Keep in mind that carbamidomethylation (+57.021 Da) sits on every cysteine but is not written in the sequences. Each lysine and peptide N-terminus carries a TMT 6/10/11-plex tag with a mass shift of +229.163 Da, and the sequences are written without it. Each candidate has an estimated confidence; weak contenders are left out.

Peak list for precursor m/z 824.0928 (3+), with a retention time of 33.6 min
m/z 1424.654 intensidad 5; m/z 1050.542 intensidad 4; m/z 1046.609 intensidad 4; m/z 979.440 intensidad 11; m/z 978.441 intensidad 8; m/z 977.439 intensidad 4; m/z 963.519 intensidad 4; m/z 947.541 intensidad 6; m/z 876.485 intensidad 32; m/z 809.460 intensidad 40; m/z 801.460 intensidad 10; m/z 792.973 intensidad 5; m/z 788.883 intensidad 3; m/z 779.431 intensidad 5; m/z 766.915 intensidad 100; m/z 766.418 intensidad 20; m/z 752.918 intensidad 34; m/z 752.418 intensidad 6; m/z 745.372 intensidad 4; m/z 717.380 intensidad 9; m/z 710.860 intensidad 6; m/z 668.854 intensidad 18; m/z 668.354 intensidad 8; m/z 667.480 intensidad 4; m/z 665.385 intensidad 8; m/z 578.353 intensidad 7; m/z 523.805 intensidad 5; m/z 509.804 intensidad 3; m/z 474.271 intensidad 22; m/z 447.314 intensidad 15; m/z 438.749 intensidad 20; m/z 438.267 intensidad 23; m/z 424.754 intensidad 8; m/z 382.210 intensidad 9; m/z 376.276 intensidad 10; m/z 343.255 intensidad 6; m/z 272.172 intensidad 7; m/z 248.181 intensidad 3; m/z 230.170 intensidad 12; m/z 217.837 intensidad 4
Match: AHPPMIAVGSDDSSPNSMAK (confidence 0.99)
Monoisotopic mass: 2469.2398 Da
Error: +6.8 ppm
Matched intensity: 34%
Observed mass: 2469.257 Da
Stretches of unproven order: A1-H2, P3-M5, G9-D12, S14-P15
Fragment matches:
  230.170 cleaved tag
  376.276 y(1)
  382.210 b(5)(2+)
  438.267 b(2)
  438.749 b(6)(2+)
  447.314 y(2)
  474.271 b(7)(2+)
  523.805 b(8)(2+)
  578.353 y(3)
  665.385 y(4)
  710.860 b(12)(2+)
  745.372 b(13)-H2O(2+)
  779.431 y(5)
  788.883 b(14)-H2O(2+)
  947.541 b(7)
  963.519 y(7)
  1046.609 b(8)
  1050.542 y(8)
  1424.654 y(12)

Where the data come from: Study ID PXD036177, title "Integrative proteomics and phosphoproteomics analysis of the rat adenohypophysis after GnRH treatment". The sample under study is from Rattus norvegicus. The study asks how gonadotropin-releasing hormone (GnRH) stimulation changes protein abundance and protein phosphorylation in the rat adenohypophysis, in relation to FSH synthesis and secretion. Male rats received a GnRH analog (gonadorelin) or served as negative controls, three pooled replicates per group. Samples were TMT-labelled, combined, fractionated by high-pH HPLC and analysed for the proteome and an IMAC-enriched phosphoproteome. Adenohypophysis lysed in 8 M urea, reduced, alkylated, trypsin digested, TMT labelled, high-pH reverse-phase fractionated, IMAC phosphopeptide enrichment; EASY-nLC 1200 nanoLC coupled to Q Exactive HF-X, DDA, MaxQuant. Conditions of this sample: material: adenohypophysis; multiplexed conditions: negative control and GnRH (gonadorelin) treated. Enzymatic digestion was performed using trypsin. Acquired with HCD fragmentation.